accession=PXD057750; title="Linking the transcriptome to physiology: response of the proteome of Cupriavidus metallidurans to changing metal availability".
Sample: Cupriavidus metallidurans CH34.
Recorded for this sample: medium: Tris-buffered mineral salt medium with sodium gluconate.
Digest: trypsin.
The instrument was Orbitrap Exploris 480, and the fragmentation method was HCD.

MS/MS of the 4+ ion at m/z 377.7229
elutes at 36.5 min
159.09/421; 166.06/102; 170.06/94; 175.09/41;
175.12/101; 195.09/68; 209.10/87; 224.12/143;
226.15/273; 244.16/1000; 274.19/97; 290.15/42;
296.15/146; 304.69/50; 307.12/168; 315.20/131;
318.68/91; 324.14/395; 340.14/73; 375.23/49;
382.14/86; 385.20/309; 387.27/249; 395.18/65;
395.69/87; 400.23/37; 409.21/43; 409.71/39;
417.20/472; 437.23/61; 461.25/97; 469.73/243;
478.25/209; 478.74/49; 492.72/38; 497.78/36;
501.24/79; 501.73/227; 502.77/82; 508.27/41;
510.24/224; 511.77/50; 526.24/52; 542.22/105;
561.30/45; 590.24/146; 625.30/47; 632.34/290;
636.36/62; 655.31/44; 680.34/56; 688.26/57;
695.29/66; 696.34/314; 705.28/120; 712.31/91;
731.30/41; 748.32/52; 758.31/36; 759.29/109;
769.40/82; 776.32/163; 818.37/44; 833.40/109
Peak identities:
y(1): 175.12
y(2): 274.19
y(3): 387.27
b(3): 400.23
b(5): 636.36
b(5)^2+: 318.68
b(6)^2+: 375.23
b(8)^2+: 461.25
b(9)^2+: 511.77
b(10)^2+: 561.30
b(9)-H2O^2+: 502.77
Rank 1: RKDVHIGDTVIVR
Reliability: fairly high
Modified residues: none; Chemical formula: C65H114N22O19; Precursor error: -0.4 ppm; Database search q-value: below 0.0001; Protein match: DNA ligase (ligA, Q1LNG5); Location: 414-426; Protein's organism: Cupriavidus metallidurans; Observed mass: 1506.862 Da; Stretches of unproven order: R1-D3, V4-H5, G7-D8
Likely interfering peptide: IWHAM[+15.9949]YAPK, 3+, precursor 378.19. Ions: y(2) 244.16, y(3) 315.20, b(3) 437.23, b(4) 508.27, y(5) 625.30, b(5) 655.31, y(6) 696.34, b(6) 818.37, y(7) 833.40